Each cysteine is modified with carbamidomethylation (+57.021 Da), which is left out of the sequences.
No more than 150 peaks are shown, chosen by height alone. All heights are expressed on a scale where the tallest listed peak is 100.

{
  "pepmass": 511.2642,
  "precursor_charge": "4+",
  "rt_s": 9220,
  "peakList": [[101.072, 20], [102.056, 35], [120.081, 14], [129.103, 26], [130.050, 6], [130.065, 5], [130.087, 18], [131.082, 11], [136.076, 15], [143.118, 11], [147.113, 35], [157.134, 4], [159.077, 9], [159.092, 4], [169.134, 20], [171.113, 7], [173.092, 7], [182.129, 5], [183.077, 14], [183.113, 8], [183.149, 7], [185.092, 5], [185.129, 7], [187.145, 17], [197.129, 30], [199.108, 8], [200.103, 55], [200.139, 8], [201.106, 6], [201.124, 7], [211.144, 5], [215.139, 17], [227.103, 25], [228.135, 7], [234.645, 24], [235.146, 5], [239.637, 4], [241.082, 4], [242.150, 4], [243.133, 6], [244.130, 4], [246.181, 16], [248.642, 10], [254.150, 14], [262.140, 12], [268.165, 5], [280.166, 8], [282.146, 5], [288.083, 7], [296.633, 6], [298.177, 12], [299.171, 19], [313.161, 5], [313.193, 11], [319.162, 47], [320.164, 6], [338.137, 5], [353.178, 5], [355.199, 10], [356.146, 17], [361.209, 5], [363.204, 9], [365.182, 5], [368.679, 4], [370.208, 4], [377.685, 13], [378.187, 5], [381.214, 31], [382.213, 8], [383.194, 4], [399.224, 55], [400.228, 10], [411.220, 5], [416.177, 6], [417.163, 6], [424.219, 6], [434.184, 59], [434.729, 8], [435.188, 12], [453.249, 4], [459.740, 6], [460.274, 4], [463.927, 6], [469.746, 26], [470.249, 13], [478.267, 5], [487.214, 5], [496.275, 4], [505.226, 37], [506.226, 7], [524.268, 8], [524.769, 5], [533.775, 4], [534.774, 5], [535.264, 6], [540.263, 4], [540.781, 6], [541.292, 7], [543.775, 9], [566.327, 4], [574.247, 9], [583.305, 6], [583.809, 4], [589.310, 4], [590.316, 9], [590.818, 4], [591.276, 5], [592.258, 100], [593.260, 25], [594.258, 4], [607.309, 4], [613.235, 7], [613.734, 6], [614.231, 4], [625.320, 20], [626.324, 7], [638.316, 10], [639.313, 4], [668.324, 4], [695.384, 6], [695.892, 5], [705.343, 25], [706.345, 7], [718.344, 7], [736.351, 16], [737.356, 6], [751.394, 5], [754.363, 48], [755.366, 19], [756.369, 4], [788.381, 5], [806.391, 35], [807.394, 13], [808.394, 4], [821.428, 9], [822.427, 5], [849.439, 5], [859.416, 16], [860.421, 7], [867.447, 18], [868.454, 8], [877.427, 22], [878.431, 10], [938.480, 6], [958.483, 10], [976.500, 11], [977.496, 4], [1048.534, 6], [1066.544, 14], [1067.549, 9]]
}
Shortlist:
1. PVTTPEEIAQVATISAN[Deamidated]GDK	99%
Mods: deamidation on N17
Formula: C87H144N22O34
Theoretical neutral mass: 2041.0215 Da
Matched intensity: 70%
Backbone bonds with an ion: 17 of 19
From protein: 60 kDa heat shock protein, mitochondrial (HSPD1, P10809)
Neutral mass: 2041.028 Da
Order not shown by the fragments: P1-V2, A16-N17
Explained peaks: 101.072 (immonium Q), 102.056 (immonium E), 129.103 (y1-18), 130.087 (y1-17), 131.082 (int. SA-28), 143.118 (int. VA-28), 147.113 (y1), 157.134 (int. IA-28), 159.077 (int. SA), 169.134 (a2), 171.113 (int. VA), 173.092 (int. AT), 183.113 (int. VT-18), 185.129 (int. IA), 187.145 (int. TI-28), 197.129 (b2), 199.108 (int. TP), 200.103 (int. AQ), 200.139 (int. QV-28), 201.106 (int. AQ M+1), 201.124 (int. VT), 215.139 (int. TI), 227.103 (int. PE), 228.135 (int. QV), 243.133 (int. EI), 244.130 (y2-18), 262.140 (y2), 280.166 (b3-18), 288.083 (int. N[Deamidated]GD), 296.633 (y6^2), 298.177 (b3), 299.171 (int. AQV), 319.162 (y3), 320.164 (y3 M+1), 338.137 (int. PEE-18), 353.178 (y7^2), 356.146 (int. PEE), 370.208 (int. AQVA), 381.214 (b4-18), 382.213 (b4-18 M+1), 399.224 (b4), 400.228 (b4 M+1), 416.177 (y4-18), 417.163 (y4-17), 478.267 (b5-18), 487.214 (y5-18), 496.275 (b5), 505.226 (y5), 506.226 (y5 M+1), 540.263 (int. PEEIA), 543.775 (y11-18^2), 574.247 (y6-18), 592.258 (y6), 593.260 (y6 M+1), 594.258 (y6 M+2), 607.309 (b6-18), 625.320 (b6), 626.324 (b6 M+1), 668.324 (int. PEEIAQ), 705.343 (y7), 706.345 (y7 M+1), 736.351 (b7-18), 737.356 (b7-18 M+1), 754.363 (b7), 755.366 (b7 M+1), 756.369 (b7 M+2), 788.381 (y8-18), 806.391 (y8), 807.394 (y8 M+1), 808.394 (y8 M+2), 849.439 (b8-18), 859.416 (y9-18), 860.421 (y9-18 M+1), 867.447 (b8), 868.454 (b8 M+1), 877.427 (y9), 878.431 (y9 M+1), 938.480 (b9), 958.483 (y10-18), 976.500 (y10), 977.496 (y10 M+1), 1048.534 (b10-18), 1066.544 (b10), 1067.549 (b10 M+1)

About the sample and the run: The analysed material came from Homo sapiens. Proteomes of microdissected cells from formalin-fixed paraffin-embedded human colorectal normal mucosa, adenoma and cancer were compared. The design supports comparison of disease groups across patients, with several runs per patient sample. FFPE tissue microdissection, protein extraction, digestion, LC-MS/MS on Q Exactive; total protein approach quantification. Experimental condition: material: colorectal tissue, microdissected cells (FFPE); clinical group: adenoma. Proteins were subjected to digestion with trypsin. The fragmentation method was HCD.